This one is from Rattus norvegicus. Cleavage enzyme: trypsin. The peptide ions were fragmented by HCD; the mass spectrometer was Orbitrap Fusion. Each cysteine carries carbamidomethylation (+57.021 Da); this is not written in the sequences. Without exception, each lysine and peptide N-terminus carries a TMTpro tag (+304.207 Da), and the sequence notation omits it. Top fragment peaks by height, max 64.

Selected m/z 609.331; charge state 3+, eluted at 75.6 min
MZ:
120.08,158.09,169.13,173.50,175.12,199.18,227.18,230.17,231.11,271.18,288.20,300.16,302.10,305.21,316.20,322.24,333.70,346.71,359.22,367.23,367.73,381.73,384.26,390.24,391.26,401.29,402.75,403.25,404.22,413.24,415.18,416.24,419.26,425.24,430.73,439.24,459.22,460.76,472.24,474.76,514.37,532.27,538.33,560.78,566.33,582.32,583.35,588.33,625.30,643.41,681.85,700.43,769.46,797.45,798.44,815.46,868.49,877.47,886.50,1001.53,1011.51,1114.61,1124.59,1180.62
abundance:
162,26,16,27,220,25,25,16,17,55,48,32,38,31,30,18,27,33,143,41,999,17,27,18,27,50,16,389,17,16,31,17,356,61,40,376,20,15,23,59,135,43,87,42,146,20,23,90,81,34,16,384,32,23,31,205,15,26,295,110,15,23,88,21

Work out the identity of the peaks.
175.12 (y1 +R) | 288.20 (y2 +I) | 401.29 (y3 +L) | 514.37 (y4 +L) | 643.41 (y5 +E) | 700.43 (y6 +G) | 419.26 (b1 +N) | 566.33 (b2 +F) | 158.09 (y1-NH3) | 271.18 (y2-NH3) | 384.26 (y3-NH3) | 797.45 (y7-NH3) | 868.49 (y8-NH3) | 877.47 (b5-CH4SO) | 391.26 (a1) | 538.33 (a2) | 300.16 (internal-LDA) | 413.24 (internal-GELL) | 120.08 (Imm-F) | 305.21 (whole tag)

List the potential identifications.
NFM(+15.99)LDANGELLIR (99%)

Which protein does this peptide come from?
Contactin-1 (Cntn1, Q63198), residues 561 to 573.

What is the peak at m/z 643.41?
m/z 643.41 = y5; the last 5 residues (ELLIR), charge 1+.

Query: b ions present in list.
b1 and b2.